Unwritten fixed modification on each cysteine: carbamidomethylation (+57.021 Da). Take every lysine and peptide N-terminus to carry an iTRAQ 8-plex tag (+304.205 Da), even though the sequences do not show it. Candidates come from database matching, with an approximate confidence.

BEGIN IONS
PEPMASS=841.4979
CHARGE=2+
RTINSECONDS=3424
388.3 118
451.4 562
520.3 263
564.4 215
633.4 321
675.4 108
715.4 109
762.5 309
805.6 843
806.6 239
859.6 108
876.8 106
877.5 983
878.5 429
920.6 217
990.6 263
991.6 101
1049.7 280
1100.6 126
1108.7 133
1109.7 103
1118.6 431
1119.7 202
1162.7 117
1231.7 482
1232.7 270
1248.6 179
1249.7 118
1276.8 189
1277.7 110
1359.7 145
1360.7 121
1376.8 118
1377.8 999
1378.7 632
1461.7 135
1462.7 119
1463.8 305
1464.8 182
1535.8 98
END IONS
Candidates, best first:
- TNIEDLQIK - firm
Calculated monoisotopic mass: 1680.9872 Da; Error: -3.5 ppm; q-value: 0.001; From protein: Round spermatid basic protein 1-like (Rsbn1l, A0A8I6AD71); Location: 253-261; Neutral mass: 1680.981 Da; Residues the ladder does not order: none
Labelled peaks: y(1)+ at 451.4, y(2)+ at 564.4, y(4)+ at 805.6, y(5)+ at 920.6, y(6)+ at 1049.7, y(7)+ at 1162.7, y(8)+ at 1276.8, b(2)+ at 520.3, b(3)+ at 633.4, b(4)+ at 762.5, b(5)+ at 877.5, b(6)+ at 990.6, b(7)+ at 1118.6, b(8)+ at 1231.7, y(3)-NH3+ at 675.4, b(5)-H2O+ at 859.6, b(7)-H2O+ at 1100.6, y(4)+ 13C at 806.6, b(5)+ 13C at 878.5, b(6)+ 13C at 991.6, b(7)+ 13C at 1119.7, b(8)+ 13C at 1232.7, y(8)+ 13C at 1277.7

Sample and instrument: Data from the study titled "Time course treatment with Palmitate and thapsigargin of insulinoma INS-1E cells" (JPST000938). The sample was prepared from Rattus rattus. Experimental condition: material: INS-1E insulinoma cells; strain: INS-1E. The sample was digested using trypsin. Acquisition details: instrument LTQ Orbitrap Velos, fragmentation CID. The fragment scans are low resolution (about ±0.5 m/z).